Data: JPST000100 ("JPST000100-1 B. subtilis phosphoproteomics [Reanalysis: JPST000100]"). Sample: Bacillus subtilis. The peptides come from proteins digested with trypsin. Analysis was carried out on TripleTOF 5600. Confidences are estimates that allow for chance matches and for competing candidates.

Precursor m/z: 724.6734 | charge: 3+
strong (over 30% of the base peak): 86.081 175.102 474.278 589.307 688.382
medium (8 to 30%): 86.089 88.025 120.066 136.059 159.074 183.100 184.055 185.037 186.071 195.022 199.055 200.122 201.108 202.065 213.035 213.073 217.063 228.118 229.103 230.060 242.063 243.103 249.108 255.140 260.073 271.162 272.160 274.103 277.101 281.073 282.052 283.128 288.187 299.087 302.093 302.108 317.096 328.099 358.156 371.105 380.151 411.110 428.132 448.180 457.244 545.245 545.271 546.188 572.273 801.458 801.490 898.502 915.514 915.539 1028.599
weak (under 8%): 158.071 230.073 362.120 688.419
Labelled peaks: 474.278 y3 +WLR, 589.307 y4 +D, 688.382 y5 +V, 801.458 y6 +L, 915.514 y7 +N, 1028.599 y8 +L, 230.073 b2 +DN, 572.273 y4-NH3, 274.103 int EGS
Best candidate: DNSEYFEGSDLNLVDWLR
Confidence in the match: very likely, 90%
Molecular formula: C96H138N24O34 | Matched intensity: 26% | Source protein: Uncharacterized ABC transporter ATP-binding protein YkpA (ykpA, O31716) | Protein positions: 390-407 | Precursor neutral mass: 2170.998 Da